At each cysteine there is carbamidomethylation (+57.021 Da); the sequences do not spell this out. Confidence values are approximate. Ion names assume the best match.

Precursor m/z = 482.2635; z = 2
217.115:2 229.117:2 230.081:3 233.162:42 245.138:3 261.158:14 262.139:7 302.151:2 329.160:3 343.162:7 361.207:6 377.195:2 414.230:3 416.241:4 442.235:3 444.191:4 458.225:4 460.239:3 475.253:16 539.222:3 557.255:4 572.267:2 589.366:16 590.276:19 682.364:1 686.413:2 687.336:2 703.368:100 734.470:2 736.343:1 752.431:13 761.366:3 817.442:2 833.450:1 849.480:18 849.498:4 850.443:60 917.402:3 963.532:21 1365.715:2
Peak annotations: {"y2 +DK": 262.139, "y3 +V": 361.207, "y4 +N": 475.253, "y5 +D": 590.276, "y6 +L": 703.368, "y7 +F": 850.443, "b2 +IF": 261.158, "y4-NH3": 458.225, "y5-H2O": 572.267, "a2": 233.162, "LD internal": 229.117, "LDN internal": 343.162}
ID: IFLDNVDK, firm
Modifications: none
Bonds covered: 6 of 7
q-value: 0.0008
Order not shown by the fragments: D7-K8

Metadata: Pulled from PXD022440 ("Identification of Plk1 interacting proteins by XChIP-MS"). The origin of the sample is Xenopus laevis. Sample conditions: material: chromatin immunoprecipitate from sperm nuclei replicated in egg extract; extract: formaldehyde cross-linked chromatin immunoprecipitation, in-gel tryptic digest. Cleaved with trypsin. Mass spectrometer used: TripleTOF 4600.